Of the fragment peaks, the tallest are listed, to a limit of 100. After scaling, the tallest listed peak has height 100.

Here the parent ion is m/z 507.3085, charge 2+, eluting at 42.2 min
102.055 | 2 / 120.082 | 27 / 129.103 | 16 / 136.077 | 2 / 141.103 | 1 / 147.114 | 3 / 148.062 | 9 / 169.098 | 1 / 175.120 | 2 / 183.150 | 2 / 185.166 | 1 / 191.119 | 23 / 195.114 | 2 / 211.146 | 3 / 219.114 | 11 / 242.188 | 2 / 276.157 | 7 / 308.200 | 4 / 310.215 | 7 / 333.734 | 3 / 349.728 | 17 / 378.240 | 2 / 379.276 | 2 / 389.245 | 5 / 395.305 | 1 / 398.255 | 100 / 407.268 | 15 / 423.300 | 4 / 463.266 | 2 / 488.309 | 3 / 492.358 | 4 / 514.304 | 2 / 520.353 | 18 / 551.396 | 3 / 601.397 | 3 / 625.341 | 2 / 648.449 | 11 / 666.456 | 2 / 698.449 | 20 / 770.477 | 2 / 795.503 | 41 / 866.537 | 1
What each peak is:
* 148.062 = y1
* 276.157 = y2
* 389.245 = y3
* 488.309 = y4
* 601.397 = y5
* 698.449 = y6
* 349.728 = y6 2+
* 795.503 = y7
* 398.255 = y7 2+
* 219.114 = b2
* 191.119 = a2
* 141.103 = int. AP-CO
* 169.098 = int. AP
* 183.150 = int. PL-CO
* 195.114 = int. PP
* 211.146 = int. PL
* 242.188 = int. IK
* 308.200 = int. PPL
* 310.215 = int. PLV
* 407.268 = int. PPLV
* 423.300 = int. PLVI
* 520.353 = int. PPLVI
* 551.396 = int. PLVIK
* 648.449 = int. PPLVIK
* 102.055 = imm. E
* 120.082 = imm. F
Suggested sequence: FAPPLVIKE, 99%
Precursor error: +6.6 ppm; Explained intensity: 88%; Cleavages seen: 7 of 8; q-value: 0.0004; Observed mass: 1012.602 Da; Specificity: one end was not made by the enzyme; Order not shown by the fragments: F1-A2

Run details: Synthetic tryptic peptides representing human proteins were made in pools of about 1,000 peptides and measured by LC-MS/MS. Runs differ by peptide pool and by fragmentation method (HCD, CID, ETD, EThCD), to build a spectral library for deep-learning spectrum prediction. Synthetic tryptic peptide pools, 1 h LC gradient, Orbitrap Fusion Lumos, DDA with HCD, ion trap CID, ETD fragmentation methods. The data were collected using HCD fragmentation. These are synthetic peptides, not a digest.